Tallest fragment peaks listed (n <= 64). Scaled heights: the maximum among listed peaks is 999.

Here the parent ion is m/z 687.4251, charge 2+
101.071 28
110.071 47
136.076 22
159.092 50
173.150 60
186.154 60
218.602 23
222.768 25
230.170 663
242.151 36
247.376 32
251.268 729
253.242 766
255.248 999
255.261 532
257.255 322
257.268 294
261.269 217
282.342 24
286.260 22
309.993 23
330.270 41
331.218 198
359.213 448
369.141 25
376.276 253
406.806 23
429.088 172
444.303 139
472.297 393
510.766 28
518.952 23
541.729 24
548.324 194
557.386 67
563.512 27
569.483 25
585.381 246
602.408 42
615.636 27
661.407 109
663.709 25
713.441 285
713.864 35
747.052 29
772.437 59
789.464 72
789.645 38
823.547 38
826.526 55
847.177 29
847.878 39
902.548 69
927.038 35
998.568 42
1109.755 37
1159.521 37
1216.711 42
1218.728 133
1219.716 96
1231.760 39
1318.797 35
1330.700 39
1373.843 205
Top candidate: (tmt)-ELLQLGDK(tmt)
Match confidence: 0.99
Modifications: a TMT 6/10/11-plex tag on the N-terminus and a TMT 6/10/11-plex tag on K8 | Molecular formula: C56[13C]8H110N12[15N]2O18 | Theoretical neutral mass: 1372.8332 Da | Precursor mass error: +1.8 ppm | Share of listed intensity explained: 39% | Stretches of unproven order: G6-D7
Assigned peaks:
imm Q: 101.071
tag ion: 230.170
a1: 331.218
b1: 359.213
y1: 376.276
a2: 444.303
b2: 472.297
y3: 548.324
a3: 557.386
b3: 585.381
y4: 661.407
b4: 713.441
y5-NH3: 772.437
y5: 789.464
b5: 826.526
y6: 902.548
b7: 998.568
precursor: 1373.843

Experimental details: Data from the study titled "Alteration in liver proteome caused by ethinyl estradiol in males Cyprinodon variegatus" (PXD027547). The sample under study is from Cyprinodon variegatus. Sample conditions: run type: fraction series; material: liver; sex: male; TMT mix: 5 ethinyl estradiol 100 ng/L pools and 5 solvent control (DMSO) pools; time: 7 days exposure. Protease used: trypsin. Spectra were acquired on LTQ Orbitrap Elite.